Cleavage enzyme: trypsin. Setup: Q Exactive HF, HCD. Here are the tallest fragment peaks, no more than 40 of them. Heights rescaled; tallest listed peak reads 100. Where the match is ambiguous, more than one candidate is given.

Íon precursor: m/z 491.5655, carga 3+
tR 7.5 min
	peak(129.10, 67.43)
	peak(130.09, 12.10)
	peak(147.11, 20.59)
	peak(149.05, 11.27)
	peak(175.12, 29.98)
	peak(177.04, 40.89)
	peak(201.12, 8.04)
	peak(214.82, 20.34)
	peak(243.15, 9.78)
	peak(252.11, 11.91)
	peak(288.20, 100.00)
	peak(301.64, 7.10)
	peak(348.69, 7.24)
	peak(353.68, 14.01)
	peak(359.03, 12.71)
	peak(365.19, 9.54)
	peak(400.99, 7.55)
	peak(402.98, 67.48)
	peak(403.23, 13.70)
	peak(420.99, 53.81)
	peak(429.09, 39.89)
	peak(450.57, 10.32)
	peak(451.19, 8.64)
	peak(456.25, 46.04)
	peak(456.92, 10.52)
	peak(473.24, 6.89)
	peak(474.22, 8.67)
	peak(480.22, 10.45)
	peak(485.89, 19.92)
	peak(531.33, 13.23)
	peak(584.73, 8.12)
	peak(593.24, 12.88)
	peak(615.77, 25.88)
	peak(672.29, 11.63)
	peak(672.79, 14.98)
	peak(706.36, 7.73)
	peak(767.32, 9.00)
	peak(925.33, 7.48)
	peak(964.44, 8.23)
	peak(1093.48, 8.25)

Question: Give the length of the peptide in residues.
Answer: The peptide has 11 residues.

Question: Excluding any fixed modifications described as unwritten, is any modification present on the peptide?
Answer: Yes, record oxidation on M7 and formylation on K8.

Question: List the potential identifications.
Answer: KNHEEEM(ox)K(fo)DLR
Estimated probability: 90%

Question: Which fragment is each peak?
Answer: 175.12 y1, 243.15 b2, 288.20 y2, 353.68 y5++, 403.23 y3, 474.22 y7-NH3++, 485.89 prec-NH3+++, 584.73 b9-NH3++, 593.24 b9++, 615.77 y9++, 672.79 y10++, 706.36 y5, 767.32 b6, 964.44 y7, 1093.48 y8

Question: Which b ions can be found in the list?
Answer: b2, b6 and b9.

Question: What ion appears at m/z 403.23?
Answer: The identity of the m/z 403.23 peak is y3: the last 3 residues (DLR), charge 1+.

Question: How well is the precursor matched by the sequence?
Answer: From the calculated m/z, 491.5648, an error of +1.4 ppm follows.